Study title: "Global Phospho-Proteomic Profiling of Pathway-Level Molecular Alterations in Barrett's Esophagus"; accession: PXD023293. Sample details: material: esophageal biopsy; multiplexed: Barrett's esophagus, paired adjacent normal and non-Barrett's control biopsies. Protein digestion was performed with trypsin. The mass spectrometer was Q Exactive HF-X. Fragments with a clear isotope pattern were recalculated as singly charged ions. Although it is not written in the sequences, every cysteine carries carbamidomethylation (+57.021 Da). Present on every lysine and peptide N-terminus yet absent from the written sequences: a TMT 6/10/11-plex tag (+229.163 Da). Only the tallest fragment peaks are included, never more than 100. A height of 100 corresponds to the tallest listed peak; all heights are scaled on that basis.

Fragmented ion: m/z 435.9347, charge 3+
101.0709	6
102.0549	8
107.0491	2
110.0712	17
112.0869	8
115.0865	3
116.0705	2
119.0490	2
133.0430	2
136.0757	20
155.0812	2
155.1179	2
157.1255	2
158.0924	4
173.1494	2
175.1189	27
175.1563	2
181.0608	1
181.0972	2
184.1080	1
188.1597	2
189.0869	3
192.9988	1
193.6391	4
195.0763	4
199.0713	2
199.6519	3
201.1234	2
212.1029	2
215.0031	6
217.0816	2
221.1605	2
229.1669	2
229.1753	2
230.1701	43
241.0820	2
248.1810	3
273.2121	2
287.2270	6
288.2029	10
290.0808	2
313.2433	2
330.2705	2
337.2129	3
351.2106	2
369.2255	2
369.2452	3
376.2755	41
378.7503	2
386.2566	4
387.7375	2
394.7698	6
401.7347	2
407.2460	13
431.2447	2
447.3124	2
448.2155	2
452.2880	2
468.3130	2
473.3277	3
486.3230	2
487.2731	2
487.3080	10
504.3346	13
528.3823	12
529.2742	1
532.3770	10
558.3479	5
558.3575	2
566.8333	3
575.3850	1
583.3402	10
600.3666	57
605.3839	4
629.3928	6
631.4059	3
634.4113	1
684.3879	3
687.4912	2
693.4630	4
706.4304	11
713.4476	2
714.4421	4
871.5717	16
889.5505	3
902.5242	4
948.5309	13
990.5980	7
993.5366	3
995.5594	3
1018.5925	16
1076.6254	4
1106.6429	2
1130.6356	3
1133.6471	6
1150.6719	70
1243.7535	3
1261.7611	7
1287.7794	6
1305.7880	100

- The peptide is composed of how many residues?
  Residue count: 7.

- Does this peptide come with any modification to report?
  Yes, the peptide is modified: deamidation on N3.

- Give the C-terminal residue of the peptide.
  That is lysine (K).

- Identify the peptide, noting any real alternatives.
    RVN[Deamidated]TTQK 0.99

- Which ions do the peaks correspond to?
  [(101.0709, "Imm-Q"), (112.0869, "Imm-R-NH3"), (193.6391, "b1(2+)"), (230.1701, "whole tag"), (351.2106, "b4(2+)"), (376.2755, "y1"), (401.7347, "b5(2+)"), (468.3130, "b2-NH3"), (486.3230, "y2-H2O"), (487.3080, "y2-NH3"), (504.3346, "y2"), (583.3402, "b3-NH3"), (600.3666, "b3"), (605.3839, "y3"), (684.3879, "b4-NH3"), (706.4304, "y4"), (1305.7880, "prec")]

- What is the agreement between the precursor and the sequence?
  Calculated m/z 435.9345 implies an error of +0.4 ppm.

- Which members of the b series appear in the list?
  b1, b3, b4 and b5.

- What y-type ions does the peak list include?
  y1, y2, y3 and y4.